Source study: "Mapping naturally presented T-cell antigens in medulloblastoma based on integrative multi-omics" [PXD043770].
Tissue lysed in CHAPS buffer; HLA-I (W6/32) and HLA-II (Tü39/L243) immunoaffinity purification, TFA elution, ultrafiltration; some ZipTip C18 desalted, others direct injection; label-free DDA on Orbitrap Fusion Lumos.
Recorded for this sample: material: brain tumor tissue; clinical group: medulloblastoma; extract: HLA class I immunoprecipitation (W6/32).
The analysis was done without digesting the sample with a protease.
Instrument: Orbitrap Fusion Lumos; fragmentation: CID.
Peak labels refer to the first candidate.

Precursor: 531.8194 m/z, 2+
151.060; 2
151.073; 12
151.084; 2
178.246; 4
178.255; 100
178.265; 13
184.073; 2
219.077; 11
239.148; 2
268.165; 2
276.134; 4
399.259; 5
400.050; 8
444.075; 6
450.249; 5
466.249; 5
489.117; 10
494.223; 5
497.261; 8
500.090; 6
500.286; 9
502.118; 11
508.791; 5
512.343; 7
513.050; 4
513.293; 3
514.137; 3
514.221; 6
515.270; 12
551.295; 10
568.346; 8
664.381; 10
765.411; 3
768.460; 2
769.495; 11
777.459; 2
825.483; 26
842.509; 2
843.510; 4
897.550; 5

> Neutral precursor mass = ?
Computed: 1061.624 Da. Method: (m/z − 1.00728) × 2.

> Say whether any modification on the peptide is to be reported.
No, there is none to report.

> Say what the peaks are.
ion	m/z
y_3 +RQF	450.249
y_4 +T	551.295
y_5 +I	664.381
y_6 +L	777.459
b_4	399.259
b_5 +I	512.343
b_7 +TR	769.495
b_8 +Q	897.550
y_2-H2O	276.134
b_3-H2O	268.165

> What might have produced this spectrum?
ATLLITRQF
Chance of being right: 0.99

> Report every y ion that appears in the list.
y3, y4, y5 and y6.